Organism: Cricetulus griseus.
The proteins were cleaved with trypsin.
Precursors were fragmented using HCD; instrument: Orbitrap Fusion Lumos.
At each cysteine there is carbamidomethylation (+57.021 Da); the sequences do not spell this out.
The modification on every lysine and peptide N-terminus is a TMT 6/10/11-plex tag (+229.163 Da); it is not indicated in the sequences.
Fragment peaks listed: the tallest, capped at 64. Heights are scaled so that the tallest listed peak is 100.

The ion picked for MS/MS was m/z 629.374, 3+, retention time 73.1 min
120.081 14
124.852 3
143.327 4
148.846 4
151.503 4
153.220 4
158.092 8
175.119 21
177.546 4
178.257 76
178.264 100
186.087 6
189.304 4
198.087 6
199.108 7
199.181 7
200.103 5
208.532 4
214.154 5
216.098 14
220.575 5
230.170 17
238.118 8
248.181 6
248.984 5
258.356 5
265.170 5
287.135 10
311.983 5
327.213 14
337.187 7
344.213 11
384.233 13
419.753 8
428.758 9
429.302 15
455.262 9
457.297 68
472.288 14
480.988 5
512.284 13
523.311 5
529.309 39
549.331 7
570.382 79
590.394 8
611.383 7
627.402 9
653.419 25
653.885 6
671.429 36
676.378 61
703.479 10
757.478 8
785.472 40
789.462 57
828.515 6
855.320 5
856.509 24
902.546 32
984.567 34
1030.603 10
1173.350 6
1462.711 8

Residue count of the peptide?
Its length is 16 residues.

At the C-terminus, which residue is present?
R (arginine).

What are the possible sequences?
GGLLTNAQLLFGPTVR, very strong, 99%

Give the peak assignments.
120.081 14 imm. F
124.852 3 unknown
143.327 4 unknown
148.846 4 unknown
151.503 4 unknown
153.220 4 unknown
158.092 8 y1-NH3
175.119 21 y1
177.546 4 unknown
178.257 76 unknown
178.264 100 unknown
186.087 6 internal-NA
189.304 4 unknown
198.087 6 internal-TN-H2O
199.108 7 internal-PT
199.181 7 unknown
200.103 5 internal-AQ
208.532 4 unknown
214.154 5 unknown
216.098 14 internal-TN
220.575 5 unknown
230.170 17 tag ion
238.118 8 unknown
248.181 6 unknown
248.984 5 unknown
258.356 5 unknown
265.170 5 unknown
287.135 10 internal-TNA
311.983 5 unknown
327.213 14 unknown
337.187 7 unknown
344.213 11 b2
384.233 13 unknown
419.753 8 unknown
428.758 9 unknown
429.302 15 a3
455.262 9 y4-NH3
457.297 68 b3
472.288 14 y4
480.988 5 unknown
512.284 13 y5-NH3
523.311 5 unknown
529.309 39 y5
549.331 7 unknown
570.382 79 b4
590.394 8 unknown
611.383 7 unknown
627.402 9 unknown
653.419 25 b5-H2O
653.885 6 unknown
671.429 36 b5
676.378 61 y6
703.479 10 unknown
757.478 8 a6
785.472 40 b6
789.462 57 y7
828.515 6 a7
855.320 5 unknown
856.509 24 b7
902.546 32 y8
984.567 34 b8
1030.603 10 y9
1173.350 6 unknown
1462.711 8 unknown

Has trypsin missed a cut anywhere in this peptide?
Missed cleavages: none.

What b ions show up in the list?
b2, b3, b4, b5, b6, b7 and b8.